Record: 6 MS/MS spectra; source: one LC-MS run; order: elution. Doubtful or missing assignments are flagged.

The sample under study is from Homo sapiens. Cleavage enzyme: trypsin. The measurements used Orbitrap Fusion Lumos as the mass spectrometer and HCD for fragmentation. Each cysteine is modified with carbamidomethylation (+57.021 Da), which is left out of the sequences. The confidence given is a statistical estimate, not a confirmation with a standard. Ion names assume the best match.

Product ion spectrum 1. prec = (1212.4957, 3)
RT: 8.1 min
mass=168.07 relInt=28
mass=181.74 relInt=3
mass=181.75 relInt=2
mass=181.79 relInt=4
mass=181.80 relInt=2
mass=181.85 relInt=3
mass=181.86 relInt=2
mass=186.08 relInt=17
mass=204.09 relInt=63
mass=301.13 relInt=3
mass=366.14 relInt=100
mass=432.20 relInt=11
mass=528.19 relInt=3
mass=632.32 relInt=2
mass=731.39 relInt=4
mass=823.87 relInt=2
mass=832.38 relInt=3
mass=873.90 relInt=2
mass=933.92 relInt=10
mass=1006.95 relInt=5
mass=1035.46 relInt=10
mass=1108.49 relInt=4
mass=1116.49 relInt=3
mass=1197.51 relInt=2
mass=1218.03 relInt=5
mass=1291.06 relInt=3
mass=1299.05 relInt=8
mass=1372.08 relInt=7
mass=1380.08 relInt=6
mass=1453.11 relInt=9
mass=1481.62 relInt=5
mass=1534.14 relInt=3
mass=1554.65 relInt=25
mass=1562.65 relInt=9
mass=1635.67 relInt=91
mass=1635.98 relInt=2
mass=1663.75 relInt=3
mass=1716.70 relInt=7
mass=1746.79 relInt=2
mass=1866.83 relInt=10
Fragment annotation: 432.20 y3, 632.32 y5, 731.39 y6, 301.13 b2, 168.07 oxonium HexNAc-2H2O, 186.08 oxonium HexNAc-H2O, 204.09 oxonium HexNAc, 366.14 oxonium HexHexNAc, 528.19 oxonium Hex2HexNAc, 832.38 Y0++, 933.92 Y1++, 1006.95 Y1+Fuc++, 1035.46 Y2++, 1108.49 Y2+Fuc++, 1116.49 Y3++, 1197.51 Y4++, 1663.75 Y0, 1866.83 Y1
Rank 1: HYTN[Glycan:HexNAc5Hex5Fuc1]SSQDVTVPCR
Confidence in the match: fairly high
Mods: an N-glycan of composition HexNAc5Hex5Fuc1 on N4 | Error: +1.2 ppm

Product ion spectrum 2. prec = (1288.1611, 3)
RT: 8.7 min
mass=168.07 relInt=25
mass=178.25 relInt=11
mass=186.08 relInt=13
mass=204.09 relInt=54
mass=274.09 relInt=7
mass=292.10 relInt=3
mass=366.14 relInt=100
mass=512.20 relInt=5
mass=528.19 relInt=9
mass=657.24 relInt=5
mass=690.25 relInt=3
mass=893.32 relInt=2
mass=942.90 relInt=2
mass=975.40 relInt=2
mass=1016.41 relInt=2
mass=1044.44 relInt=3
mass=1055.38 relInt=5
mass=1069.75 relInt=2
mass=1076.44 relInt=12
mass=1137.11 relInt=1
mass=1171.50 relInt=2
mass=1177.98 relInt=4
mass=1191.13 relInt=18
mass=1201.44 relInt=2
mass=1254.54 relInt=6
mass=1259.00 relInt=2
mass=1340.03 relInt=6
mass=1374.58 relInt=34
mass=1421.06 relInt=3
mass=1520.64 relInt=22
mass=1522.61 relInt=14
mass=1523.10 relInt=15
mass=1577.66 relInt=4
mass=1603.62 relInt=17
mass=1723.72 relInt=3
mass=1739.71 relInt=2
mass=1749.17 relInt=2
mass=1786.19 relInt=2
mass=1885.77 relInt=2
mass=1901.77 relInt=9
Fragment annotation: no assignments
Rank 1: unidentified

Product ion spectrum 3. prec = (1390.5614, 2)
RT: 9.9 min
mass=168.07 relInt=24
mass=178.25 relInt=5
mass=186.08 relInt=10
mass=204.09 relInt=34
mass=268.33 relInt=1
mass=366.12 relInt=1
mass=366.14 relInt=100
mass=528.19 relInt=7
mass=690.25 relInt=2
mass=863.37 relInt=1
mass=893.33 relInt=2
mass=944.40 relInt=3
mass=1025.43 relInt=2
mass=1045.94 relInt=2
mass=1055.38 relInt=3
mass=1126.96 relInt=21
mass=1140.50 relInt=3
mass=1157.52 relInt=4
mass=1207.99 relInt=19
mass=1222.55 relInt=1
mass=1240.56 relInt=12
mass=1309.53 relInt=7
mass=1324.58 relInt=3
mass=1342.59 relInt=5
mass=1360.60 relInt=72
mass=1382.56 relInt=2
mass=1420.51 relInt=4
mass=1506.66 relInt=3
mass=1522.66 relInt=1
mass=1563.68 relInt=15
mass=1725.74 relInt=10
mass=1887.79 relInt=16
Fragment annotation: no assignments
Rank 1: none found

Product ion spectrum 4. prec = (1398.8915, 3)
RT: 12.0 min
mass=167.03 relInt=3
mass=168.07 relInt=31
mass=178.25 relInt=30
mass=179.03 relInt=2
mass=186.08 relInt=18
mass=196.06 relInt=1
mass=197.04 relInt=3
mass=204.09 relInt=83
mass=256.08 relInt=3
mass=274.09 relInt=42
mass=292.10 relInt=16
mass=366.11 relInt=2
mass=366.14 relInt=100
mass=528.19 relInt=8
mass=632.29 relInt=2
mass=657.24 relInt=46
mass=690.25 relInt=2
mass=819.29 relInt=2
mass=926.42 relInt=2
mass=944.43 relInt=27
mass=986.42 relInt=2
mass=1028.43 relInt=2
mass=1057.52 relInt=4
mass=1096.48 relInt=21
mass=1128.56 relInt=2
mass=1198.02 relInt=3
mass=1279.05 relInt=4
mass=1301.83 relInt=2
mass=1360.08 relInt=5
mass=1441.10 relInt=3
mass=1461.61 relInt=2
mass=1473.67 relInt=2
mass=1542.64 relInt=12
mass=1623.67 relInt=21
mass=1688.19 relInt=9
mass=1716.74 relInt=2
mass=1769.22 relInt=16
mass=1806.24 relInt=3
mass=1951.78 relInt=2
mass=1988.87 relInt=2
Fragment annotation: 632.29 y6, 944.43 y9, 1057.52 y10, 1128.56 y11, 1473.67 y14, 926.42 y9-H2O, 1028.43 b9-NH3, 168.07 oxonium HexNAc-2H2O, 186.08 oxonium HexNAc-H2O, 204.09 oxonium HexNAc, 274.09 oxonium NeuAc-H2O, 292.10 oxonium NeuAc, 366.14 oxonium HexHexNAc, 528.19 oxonium Hex2HexNAc, 657.24 oxonium HexHexNAcNeuAc, 1096.48 Y1++, 1198.02 Y2++, 1279.05 Y3++, 1360.08 Y4++, 1441.10 Y5++, 1988.87 Y0
Rank 1: WN[Glycan:HexNAc4Hex5NeuAc2]NTGCQALPSQDEGPSK as its M+1 isotope
Confidence in the match: fairly high
Mods: an N-glycan of composition HexNAc4Hex5NeuAc2 on N2 | Protein: Polymeric immunoglobulin receptor (PIGR, P01833)

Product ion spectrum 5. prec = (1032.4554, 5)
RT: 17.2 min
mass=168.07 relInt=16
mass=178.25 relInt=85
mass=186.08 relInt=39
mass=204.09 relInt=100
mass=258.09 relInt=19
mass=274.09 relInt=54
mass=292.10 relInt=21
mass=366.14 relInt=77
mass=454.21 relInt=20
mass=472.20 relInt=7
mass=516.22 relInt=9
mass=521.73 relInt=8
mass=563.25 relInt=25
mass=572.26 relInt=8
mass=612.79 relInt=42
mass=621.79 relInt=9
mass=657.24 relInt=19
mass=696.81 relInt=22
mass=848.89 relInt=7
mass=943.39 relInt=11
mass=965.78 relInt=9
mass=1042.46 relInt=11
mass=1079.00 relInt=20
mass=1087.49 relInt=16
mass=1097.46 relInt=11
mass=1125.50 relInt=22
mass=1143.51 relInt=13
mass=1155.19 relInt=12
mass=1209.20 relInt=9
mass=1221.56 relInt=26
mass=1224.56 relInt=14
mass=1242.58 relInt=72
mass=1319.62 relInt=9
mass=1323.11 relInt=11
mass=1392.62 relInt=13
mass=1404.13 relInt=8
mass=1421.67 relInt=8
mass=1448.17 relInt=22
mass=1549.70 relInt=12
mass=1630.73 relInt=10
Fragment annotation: no assignments
Rank 1: not identified

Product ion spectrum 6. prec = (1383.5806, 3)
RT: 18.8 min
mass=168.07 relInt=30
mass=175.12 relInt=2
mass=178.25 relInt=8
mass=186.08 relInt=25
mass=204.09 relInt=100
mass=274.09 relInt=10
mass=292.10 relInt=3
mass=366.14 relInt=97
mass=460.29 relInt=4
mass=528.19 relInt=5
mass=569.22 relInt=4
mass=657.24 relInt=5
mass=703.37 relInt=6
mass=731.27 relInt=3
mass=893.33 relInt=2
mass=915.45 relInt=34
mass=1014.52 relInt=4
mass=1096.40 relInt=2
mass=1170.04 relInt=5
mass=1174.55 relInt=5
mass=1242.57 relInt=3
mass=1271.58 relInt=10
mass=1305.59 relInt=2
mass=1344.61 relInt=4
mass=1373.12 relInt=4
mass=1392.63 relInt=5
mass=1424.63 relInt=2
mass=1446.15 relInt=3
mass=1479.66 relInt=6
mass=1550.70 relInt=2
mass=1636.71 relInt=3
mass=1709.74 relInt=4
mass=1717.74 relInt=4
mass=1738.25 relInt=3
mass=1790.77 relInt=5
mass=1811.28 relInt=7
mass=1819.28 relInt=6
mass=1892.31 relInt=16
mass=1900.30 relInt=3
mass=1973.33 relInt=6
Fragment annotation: 175.12 y1, 460.29 y4, 703.37 y6, 915.45 y8, 1014.52 y9, 1174.55 y10, 1305.59 y11, 1392.63 y12, 1479.66 y13, 1550.70 y14, 1424.63 b13, 1636.71 b15, 168.07 oxonium HexNAc-2H2O, 186.08 oxonium HexNAc-H2O, 204.09 oxonium HexNAc, 366.14 oxonium HexHexNAc, 528.19 oxonium Hex2HexNAc, 1170.04 Y0++, 1271.58 Y1++, 1344.61 Y1+Fuc++, 1373.12 Y2++, 1446.15 Y2+Fuc++
Rank 1: GLTFQQNASSMCVPDQDTAIR with an N-glycan of about 1810 Da, composition not settled
Confidence in the match: fairly high